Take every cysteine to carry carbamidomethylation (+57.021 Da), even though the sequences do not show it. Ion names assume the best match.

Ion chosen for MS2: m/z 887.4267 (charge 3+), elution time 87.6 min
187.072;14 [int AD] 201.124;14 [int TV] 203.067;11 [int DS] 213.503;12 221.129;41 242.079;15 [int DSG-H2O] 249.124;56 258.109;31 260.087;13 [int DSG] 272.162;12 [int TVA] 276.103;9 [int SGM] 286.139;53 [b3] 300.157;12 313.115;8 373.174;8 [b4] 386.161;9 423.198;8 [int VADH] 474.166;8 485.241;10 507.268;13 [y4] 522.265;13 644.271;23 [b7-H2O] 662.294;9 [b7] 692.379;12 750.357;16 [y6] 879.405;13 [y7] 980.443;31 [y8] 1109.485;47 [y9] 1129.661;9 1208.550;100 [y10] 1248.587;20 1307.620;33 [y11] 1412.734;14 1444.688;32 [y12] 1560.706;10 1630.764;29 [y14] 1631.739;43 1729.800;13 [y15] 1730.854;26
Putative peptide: VADSGMTVAVVADHVVETENEFNAR (near certain)
Modified residues: none | Molecular formula: C112H178N32O41S | Intensity explained: 61% | Backbone bonds with an ion: 13 of 24 | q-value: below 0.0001 | Neutral mass: 2659.258 Da | Order taken from the database: V1-D3, G5-T7, V8-V10, A12-D13, N20-E21, F22-R25

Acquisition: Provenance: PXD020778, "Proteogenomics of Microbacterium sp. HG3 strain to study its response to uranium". The biological source of the sample is Microbacterium sp. Experimental condition: strain: HG3. Proteolytic enzyme: trypsin. MS/MS acquired on Q Exactive HF.